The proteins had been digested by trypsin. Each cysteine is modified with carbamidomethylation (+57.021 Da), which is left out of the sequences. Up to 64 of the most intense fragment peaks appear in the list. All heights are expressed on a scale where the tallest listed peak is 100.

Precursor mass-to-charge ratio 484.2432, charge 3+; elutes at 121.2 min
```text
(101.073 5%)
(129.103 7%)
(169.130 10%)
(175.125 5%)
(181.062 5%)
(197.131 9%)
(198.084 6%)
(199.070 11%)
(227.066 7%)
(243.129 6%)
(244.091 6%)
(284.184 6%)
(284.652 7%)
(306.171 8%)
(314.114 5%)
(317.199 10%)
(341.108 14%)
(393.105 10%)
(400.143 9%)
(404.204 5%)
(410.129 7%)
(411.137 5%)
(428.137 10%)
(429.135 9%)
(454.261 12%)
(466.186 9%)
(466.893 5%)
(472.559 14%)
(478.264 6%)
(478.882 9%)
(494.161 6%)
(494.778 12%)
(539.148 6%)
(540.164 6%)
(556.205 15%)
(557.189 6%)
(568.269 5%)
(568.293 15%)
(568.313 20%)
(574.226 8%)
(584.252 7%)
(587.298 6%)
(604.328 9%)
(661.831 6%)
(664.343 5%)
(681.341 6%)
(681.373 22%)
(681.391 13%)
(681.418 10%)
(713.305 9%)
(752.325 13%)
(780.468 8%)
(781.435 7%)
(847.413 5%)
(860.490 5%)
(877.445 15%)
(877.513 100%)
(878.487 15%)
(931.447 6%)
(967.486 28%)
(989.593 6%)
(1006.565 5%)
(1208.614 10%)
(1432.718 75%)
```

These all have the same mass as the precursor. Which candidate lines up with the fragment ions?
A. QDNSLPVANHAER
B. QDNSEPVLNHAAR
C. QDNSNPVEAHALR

B fits best. For the b and y ions, the match counts are 5 for A, 13 for B and 5 for C.

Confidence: near certain, 99%
Annotation: 101.073: a1; 175.125: y1; 197.131: internal PV; 227.066: b2-NH3; 244.091: b2; 284.652: y5++; 317.199: y3; 341.108: b3-NH3; 428.137: b4-NH3; 454.261: y4; 494.778: y9-H2O++; 556.205: b5-H2O; 557.189: b5-NH3; 568.293: y5; 574.226: b5; 604.328: y11++; 661.831: y12++; 664.343: y6-NH3; 681.373: y6; 752.325: b7-H2O; 780.468: y7; 860.490: y8-NH3; 877.513: y8; 1006.565: y9